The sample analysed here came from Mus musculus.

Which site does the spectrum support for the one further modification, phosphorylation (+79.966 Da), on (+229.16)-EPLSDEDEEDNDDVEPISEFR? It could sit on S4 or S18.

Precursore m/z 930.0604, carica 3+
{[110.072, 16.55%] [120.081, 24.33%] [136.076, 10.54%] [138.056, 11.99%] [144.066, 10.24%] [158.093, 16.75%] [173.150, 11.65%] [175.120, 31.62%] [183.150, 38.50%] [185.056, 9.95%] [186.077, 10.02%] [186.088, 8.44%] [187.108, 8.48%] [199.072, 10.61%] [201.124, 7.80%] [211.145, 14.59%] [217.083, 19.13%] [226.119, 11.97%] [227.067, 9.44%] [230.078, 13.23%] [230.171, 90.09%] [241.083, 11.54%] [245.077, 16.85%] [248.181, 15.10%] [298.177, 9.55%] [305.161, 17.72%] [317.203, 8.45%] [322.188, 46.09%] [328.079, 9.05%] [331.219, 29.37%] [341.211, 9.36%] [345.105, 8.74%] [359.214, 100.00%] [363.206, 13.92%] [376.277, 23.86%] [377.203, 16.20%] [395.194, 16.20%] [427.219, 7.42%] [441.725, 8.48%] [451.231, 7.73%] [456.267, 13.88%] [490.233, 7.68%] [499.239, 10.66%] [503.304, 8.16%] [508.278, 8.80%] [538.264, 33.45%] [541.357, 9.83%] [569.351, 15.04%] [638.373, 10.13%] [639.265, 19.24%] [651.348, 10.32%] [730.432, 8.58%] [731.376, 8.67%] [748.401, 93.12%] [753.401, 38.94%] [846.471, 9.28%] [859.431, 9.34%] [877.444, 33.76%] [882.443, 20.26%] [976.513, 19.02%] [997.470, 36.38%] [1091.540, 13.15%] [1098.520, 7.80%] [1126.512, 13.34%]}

y4 at 538.264, y6 at 748.401 and y7 at 877.444 can be matched with the modification on S4, but not with it on S18. (+229.16)-EPLS(+79.97)DEDEEDNDDVEPISEFR, with S4 as the site.

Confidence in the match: firm, 99%
Interpreted peaks: 359.214: b1; 748.401: y6; 230.171: intact tag; 322.188: y2; 753.401: b5-H3PO4; 183.150: int. PL-CO; 997.470: b7-H3PO4; 877.444: y7; 538.264: y4; 175.120: y1; 331.219: a1; 120.081: imm F; 882.443: b6-H3PO4; 217.083: int. SE; 976.513: y8; 305.161: y2-NH3; 245.077: int. DE; 158.093: y1-NH3; 569.351: b3; 211.145: int. PL; 456.267: b2; 1126.512: b8-H3PO4; 230.078: int. DN; 1091.540: y9; 226.119: y3^2+; 199.072: int. SE-H2O; 651.348: y5; 638.373: b4-H3PO4; 541.357: a3; 298.177: int. PIS; 227.067: int. DE-H2O; 859.431: y7-H2O; 345.105: int. DND; 731.376: y6-NH3; 201.124: int. IS; 451.231: y3; 427.219: int. EPIS